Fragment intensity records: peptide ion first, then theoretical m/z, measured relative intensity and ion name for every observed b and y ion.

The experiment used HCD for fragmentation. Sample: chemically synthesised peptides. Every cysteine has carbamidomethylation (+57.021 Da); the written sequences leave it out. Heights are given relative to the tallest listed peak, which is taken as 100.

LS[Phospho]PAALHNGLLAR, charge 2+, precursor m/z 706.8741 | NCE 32
175.119 13 y1
246.156 7 y2
359.240 5 y3
390.727 18 y7^2
447.269 9 y8^2
482.788 17 y9^2
518.307 7 y10^2
529.346 15 y5
566.833 64 y11^2
643.389 50 y6
650.332 7 y12^2
780.448 100 y7
893.532 50 y8
964.569 36 y9
1035.606 31 y10
1132.659 6 y11

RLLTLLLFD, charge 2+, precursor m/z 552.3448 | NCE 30
134.045 3 y1
281.113 55 y2
355.750 6 b6^2
394.197 2 y3
412.292 2 b7^2
484.324 2 b4
597.408 22 b5
710.492 65 b6
823.576 100 b7
970.645 3 b8

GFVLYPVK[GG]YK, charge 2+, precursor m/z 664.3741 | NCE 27
147.113 1 y1
205.097 20 b2
304.166 51 b3
310.176 2 y2
374.721 5 y5^2
417.250 17 b4
456.253 5 y6^2
512.795 1 y7^2
552.314 15 y3
562.329 2 y8^2
580.313 6 b5
651.382 3 y4
748.435 100 y5
911.499 60 y6
1024.583 35 y7
1123.651 5 y8